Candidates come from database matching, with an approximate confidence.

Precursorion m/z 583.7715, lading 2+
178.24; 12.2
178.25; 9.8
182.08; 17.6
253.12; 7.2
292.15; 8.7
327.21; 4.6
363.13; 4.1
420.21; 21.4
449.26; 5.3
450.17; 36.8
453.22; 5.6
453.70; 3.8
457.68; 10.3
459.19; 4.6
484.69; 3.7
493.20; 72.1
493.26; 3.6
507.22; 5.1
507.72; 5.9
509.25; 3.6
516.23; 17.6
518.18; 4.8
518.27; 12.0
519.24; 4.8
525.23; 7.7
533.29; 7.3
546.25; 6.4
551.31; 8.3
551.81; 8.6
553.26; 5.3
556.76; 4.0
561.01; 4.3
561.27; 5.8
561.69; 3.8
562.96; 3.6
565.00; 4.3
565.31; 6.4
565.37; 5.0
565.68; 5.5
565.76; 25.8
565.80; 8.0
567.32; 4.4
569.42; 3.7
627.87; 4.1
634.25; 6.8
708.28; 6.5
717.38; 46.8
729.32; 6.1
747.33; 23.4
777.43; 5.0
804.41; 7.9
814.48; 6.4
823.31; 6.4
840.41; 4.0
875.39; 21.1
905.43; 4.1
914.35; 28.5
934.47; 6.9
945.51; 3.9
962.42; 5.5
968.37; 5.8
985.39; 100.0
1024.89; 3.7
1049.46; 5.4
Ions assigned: y7 at 717.38, b4 at 450.17, b7 at 747.33, y4 at 420.21, b8 at 875.39, y3 at 292.15, y8 at 804.41, y5 at 533.29, b6 at 634.25, b7-H2O at 729.32, b9 at 962.42, b10 at 1049.46, b3 at 363.13
Best candidate: SM(ox)QSPSLQSSV - 0.99
Mods: oxidation on M2
Formula: C46H79N13O20S
Calculated monoisotopic mass: 1165.5285 Da
Precursor mass error: -0.0 ppm
Explained intensity: 28%
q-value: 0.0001
Order not fixed by the main ion series: S1-Q3, P5-S6
Probably co-isolated: M(ox)PVDPDNEAY, 2+, precursor 583.74. Ions: y1 at 182.08, y2 at 253.12, b4 at 459.19, y6 at 708.28, y7 at 823.31, b8 at 914.35, b9 at 985.39

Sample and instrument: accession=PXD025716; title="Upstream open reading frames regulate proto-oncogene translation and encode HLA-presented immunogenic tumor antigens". The sample is from Homo sapiens. Experimental condition: material: CD34-enriched hematopoietic progenitor cells from mobilized blood; clinical group: benign (no hematological malignancy); extract: HLA class I peptides (W6/32 immunoaffinity); method: nano-LC-MS/MS, Orbitrap Fusion Lumos, CID, positive. Data were acquired on peptides that had not been treated with a protease. The method of fragmentation was CID.